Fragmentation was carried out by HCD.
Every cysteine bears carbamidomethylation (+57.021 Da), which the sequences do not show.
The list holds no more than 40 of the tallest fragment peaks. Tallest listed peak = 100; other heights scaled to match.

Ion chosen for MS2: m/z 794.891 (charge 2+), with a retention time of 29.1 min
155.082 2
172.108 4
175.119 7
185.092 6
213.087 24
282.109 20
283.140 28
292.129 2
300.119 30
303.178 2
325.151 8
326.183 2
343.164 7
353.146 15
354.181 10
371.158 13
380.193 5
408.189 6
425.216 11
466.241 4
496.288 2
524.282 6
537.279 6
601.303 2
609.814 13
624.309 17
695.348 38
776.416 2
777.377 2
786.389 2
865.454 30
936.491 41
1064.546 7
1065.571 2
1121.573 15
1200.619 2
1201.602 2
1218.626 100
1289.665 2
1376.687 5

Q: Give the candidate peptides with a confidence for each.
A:
1) PDSAPGQAAVASAYQR | high

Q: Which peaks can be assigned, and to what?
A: PG internal = 155.08; y(1) = 175.12; a(2) = 185.09; b(2) = 213.09; b(3)-H2O = 282.11; PGQ internal = 283.14; YQ internal = 292.13; b(3) = 300.12; y(2) = 303.18; a(4) = 343.16; b(4)-H2O = 353.15; b(4) = 371.16; PGQAA internal = 425.22; y(3) = 466.24; PGQAAV internal = 524.28; y(4) = 537.28; y(12)-NH3++ = 601.30; y(12)++ = 609.81; y(5) = 624.31; y(6) = 695.35; y(8) = 865.45; y(9) = 936.49; y(10) = 1064.55; y(11) = 1121.57; y(12)-H2O = 1200.62; y(12)-NH3 = 1201.60; y(12) = 1218.63; y(13) = 1289.67; y(14) = 1376.69

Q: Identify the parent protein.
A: Phenylethanolamine N-methyltransferase (PNMT, P11086), residues 14 to 29.